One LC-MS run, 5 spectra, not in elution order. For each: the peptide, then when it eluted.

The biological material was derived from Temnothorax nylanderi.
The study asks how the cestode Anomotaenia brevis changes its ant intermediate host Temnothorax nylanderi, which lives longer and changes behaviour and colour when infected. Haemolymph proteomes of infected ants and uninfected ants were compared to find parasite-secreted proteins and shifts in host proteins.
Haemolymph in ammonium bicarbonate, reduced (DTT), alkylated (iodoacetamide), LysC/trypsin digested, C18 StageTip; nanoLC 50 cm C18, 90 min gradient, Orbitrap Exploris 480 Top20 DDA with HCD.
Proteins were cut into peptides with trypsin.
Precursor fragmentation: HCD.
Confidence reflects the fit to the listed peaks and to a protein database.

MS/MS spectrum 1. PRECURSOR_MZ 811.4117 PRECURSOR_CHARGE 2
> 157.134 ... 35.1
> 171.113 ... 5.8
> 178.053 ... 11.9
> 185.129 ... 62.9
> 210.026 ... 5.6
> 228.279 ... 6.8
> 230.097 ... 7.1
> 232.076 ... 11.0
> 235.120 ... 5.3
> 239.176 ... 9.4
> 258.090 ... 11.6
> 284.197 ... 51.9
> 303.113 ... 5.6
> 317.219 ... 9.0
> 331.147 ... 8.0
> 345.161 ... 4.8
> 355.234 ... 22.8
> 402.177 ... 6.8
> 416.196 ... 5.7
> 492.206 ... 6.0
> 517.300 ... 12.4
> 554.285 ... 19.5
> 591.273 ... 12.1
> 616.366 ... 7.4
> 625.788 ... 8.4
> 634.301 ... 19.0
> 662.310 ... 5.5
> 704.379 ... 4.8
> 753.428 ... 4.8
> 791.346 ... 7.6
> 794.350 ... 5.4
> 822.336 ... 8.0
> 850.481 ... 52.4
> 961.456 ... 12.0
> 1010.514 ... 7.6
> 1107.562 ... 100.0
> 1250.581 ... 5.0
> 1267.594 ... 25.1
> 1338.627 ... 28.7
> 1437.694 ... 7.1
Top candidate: ALVAC[Carbamidomethyl]PC[Carbamidomethyl]PHVAEGLK
Conf.: confident
Runners-up: none in contention
Ions assigned: 157.134: a2 | 171.113: int VA | 185.129: b2 | 230.097: int C[Carbamidomethyl]P-CO | 232.076: int AC[Carbamidomethyl] | 235.120: int PH | 258.090: int C[Carbamidomethyl]P | 284.197: b3 | 317.219: y3 | 331.147: int VAC[Carbamidomethyl] | 355.234: b4 | 492.206: int PC[Carbamidomethyl]PH | 517.300: y5 | 554.285: y10++ | 591.273: int PC[Carbamidomethyl]PHV | 616.366: y6 | 625.788: y11-NH3++ | 634.301: y11++ | 662.310: int PC[Carbamidomethyl]PHVA | 753.428: y7 | 850.481: y8 | 1010.514: y9 | 1107.562: y10 | 1267.594: y11 | 1338.627: y12 | 1437.694: y13
Eluted at 83.8 min

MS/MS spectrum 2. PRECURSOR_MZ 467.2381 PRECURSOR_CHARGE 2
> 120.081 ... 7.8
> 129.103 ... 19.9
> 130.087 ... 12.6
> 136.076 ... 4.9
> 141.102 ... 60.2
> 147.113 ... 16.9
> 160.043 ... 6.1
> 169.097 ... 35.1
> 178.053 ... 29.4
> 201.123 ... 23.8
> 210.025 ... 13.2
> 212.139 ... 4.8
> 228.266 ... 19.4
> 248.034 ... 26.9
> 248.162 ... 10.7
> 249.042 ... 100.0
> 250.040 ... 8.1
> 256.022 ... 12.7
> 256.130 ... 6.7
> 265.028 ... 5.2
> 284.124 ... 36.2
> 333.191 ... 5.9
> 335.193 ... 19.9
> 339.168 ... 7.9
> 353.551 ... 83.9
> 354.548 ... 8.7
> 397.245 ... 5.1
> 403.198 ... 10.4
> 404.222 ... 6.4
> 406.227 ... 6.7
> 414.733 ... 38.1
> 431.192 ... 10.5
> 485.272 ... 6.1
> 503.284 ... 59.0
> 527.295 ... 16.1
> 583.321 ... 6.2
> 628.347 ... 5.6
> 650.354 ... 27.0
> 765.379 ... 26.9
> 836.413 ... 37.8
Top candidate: PADFPASTK
Conf.: confident
Runners-up: none in contention
Ions assigned: 120.081: Imm-F | 129.103: y1-H2O | 130.087: y1-NH3 | 141.102: a2 | 147.113: y1 | 169.097: b2 | 248.162: y2 | 256.130: a3 | 284.124: b3 | 335.193: y3 | 403.198: a4 | 406.227: y4 | 431.192: b4 | 485.272: y5-H2O | 503.284: y5 | 650.354: y6 | 765.379: y7 | 836.413: y8
Eluted at 33.6 min

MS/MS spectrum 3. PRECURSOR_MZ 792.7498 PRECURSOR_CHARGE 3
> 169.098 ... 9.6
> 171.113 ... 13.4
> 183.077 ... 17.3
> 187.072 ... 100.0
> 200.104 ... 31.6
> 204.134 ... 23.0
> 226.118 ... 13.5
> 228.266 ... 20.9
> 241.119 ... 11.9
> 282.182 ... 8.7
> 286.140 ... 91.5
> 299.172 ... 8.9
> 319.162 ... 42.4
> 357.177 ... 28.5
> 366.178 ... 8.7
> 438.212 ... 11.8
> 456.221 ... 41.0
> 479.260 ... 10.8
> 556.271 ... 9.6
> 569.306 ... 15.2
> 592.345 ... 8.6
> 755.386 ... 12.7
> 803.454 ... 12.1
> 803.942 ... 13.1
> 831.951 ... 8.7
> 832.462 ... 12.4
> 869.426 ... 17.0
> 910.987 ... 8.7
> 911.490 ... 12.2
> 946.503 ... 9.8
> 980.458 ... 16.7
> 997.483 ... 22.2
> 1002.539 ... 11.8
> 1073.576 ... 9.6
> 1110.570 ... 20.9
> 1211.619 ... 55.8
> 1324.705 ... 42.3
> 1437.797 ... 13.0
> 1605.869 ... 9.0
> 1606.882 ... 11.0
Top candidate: DAVAQAGTGPALLTIQNWLHN[Deamidated]GK
Conf.: confident
Runners-up: none in contention
Ions assigned: 169.098: int PA | 171.113: int AV | 187.072: b2 | 200.104: int AQ | 204.134: y2 | 226.118: int GPA | 282.182: int PAL | 286.140: b3 | 299.172: int VAQ | 319.162: y3 | 357.177: b4 | 366.178: int LHN[Deamidated] | 438.212: y4-H2O | 456.221: y4 | 556.271: b6 | 569.306: y5 | 755.386: y6 | 831.951: y15++ | 869.426: y7 | 910.987: y17++ | 911.490: y17++ iso1 | 946.503: y18++ | 980.458: y8-NH3 | 997.483: y8 | 1110.570: y9 | 1211.619: y10 | 1324.705: y11 | 1437.797: y12 | 1605.869: y14 | 1606.882: y14 iso1
Eluted at 108.8 min

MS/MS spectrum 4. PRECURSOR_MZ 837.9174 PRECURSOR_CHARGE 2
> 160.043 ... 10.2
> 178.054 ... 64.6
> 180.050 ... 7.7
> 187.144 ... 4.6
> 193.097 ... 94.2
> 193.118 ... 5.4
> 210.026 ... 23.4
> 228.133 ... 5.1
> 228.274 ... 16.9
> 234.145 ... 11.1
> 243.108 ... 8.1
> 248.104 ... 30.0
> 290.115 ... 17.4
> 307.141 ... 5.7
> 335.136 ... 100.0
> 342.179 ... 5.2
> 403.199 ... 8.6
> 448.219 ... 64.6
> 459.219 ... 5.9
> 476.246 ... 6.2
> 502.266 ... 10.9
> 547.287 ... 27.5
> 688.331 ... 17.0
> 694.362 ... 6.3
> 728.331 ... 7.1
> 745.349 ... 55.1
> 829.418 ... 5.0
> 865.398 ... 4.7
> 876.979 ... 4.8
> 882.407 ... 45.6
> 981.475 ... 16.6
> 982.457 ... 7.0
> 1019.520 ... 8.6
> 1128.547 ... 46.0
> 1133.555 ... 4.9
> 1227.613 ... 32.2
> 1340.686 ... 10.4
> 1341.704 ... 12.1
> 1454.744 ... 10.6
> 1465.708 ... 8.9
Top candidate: [Carbamidomethyl]-YNLVFVHGPDQNSK
Conf.: fairly confident
Runners-up: none in contention
Ions assigned: 193.097: a1 | 228.133: int NL | 234.145: y2 | 243.108: int QN | 307.141: a2 | 335.136: b2 | 448.219: b3 | 459.219: y4-NH3 | 476.246: y4 | 547.287: b4 | 688.331: y6 | 694.362: b5 | 745.349: y7 | 882.407: y8 | 981.475: y9 | 1128.547: y10 | 1227.613: y11 | 1340.686: y12 | 1454.744: y13
Eluted at 70.5 min

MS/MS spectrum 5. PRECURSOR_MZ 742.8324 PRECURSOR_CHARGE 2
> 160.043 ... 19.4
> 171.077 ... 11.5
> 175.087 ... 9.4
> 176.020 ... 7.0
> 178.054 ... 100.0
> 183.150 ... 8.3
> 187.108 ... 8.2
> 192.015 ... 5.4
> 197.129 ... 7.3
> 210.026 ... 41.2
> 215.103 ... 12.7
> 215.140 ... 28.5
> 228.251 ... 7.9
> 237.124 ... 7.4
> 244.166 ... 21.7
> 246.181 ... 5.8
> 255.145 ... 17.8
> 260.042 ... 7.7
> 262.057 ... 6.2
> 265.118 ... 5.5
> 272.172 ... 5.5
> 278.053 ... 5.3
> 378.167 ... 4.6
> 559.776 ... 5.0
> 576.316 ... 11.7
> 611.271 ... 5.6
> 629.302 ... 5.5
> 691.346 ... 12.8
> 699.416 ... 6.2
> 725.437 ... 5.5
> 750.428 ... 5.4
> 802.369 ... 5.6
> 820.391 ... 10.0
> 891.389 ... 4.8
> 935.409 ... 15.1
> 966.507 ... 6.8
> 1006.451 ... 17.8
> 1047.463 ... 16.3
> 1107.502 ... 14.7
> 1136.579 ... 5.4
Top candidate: VDYTADEN[Deamidated]GFQPK
Conf.: confident
Runners-up: none in contention
Ions assigned: 187.108: a2 | 215.103: b2 | 244.166: y2 | 378.167: b3 | 576.316: y5 | 691.346: y6 | 802.369: y7-H2O | 820.391: y7 | 935.409: y8 | 1006.451: y9 | 1107.502: y10
Eluted at 51.7 min